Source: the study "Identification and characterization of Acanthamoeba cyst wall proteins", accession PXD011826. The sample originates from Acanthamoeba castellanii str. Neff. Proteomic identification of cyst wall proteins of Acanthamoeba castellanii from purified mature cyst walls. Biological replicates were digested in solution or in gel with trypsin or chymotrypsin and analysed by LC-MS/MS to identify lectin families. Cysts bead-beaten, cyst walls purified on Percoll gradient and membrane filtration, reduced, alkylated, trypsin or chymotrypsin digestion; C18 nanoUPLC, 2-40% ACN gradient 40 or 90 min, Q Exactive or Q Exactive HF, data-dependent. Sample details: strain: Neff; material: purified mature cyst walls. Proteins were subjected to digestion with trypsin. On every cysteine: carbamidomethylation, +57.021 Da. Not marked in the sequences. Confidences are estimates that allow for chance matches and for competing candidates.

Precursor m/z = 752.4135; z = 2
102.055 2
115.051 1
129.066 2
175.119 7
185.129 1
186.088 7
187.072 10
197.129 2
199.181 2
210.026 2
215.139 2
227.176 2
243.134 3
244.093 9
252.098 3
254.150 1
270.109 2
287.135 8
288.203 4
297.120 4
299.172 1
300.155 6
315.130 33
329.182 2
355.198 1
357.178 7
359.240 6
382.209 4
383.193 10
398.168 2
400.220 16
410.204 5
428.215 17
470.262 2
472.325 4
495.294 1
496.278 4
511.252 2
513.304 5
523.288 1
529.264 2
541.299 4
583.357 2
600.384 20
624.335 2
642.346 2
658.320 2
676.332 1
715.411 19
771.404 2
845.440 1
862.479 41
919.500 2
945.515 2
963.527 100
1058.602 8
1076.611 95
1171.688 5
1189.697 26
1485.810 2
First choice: AGGEILTFDQLALR, 0.99
Chemical formula: C67H110N18O21; Precursor error: +2.1 ppm; Intensity explained: 91%; Bond coverage: 12 of 13; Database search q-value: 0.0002; Observed mass: 1502.812 Da
Interpreted peaks: 175.119 y1 | 288.203 y2 | 359.240 y3 | 472.325 y4 | 600.384 y5 | 715.411 y6 | 862.479 y7 | 963.527 y8 | 1076.611 y9 | 1189.697 y10 | 129.066 b2 | 186.088 b3 | 315.130 b4 | 428.215 b5 | 541.299 b6 | 642.346 b7 | 583.357 y5-NH3 | 945.515 y8-H2O | 1058.602 y9-H2O | 1171.688 y10-H2O | 297.120 b4-H2O | 410.204 b5-H2O | 523.288 b6-H2O | 624.335 b7-H2O | 771.404 b8-H2O | 287.135 a4 | 400.220 a5 | 513.304 a6 | 115.051 int GG | 185.129 int LA | 187.072 int GE | 197.129 int LT-H2O | 199.181 int IL-CO | 215.139 int LT | 227.176 int IL | 243.134 int EI | 244.093 int DQ | 300.155 int GEI | 357.178 int DQL | 102.055 imm E